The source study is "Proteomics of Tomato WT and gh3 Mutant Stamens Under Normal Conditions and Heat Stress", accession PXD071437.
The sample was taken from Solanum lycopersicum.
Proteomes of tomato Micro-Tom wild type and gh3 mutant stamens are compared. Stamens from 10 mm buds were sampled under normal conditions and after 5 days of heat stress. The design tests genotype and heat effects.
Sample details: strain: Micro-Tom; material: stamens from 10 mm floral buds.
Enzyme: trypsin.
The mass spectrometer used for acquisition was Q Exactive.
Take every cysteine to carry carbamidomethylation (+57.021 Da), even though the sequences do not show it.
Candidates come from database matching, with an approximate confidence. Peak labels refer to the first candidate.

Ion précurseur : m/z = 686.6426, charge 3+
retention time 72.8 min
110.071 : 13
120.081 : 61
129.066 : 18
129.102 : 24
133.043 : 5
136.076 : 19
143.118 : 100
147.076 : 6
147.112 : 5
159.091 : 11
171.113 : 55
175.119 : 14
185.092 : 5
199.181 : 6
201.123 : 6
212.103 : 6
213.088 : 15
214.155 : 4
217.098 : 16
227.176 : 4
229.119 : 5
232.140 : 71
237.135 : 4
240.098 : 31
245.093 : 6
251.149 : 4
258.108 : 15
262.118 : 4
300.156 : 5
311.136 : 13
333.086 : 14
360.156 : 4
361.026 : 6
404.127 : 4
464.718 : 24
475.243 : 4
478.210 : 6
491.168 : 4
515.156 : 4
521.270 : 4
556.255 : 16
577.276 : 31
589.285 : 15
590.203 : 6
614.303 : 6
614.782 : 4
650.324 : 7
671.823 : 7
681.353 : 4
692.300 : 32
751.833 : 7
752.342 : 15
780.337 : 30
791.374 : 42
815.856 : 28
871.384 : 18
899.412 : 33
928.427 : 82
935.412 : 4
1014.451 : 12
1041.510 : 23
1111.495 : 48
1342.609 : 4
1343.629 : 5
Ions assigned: y1 +R (175.119), y2 +G (232.140), y4 +MD (478.210), y5 +V (577.276), y6 +D (692.300), y7 +V (791.374), y8 +H (928.427), y8^2 (464.718), y9 +I (1041.510), y9^2 (521.270), y10^2 +W (614.303), y11 +D (1342.609), y11^2 (671.823), y12^2 +C (751.833), y13^2 +G (780.337), y14^2 +A (815.856), b2 +AV (171.113), b3 +E (300.156), y15-NH3^2 (871.384), y16-H2O^2 (935.412), a2 (143.118), int. AG (129.066), int. VE-CO (201.123), int. VE (229.119), int. HV (237.135), int. EQ-H2O (240.098), int. IH (251.149), int. EQ (258.108), int. GCD (333.086), immonium H (110.071), immonium C(cam) (133.043), immonium W (159.091)
Top candidate: AVEQAGCDWIHVDVMDGR, firm
Elemental formula: C86H132N26O29S2 | Theoretical neutral mass: 2056.9095 Da | Precursor error: -1.7 ppm | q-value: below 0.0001
Likely interfering peptide: FNPDFYNWNR (2+), giving b2 (262.118), y3 (475.243), y4 (589.285), y6 (899.412), y8 (1111.495)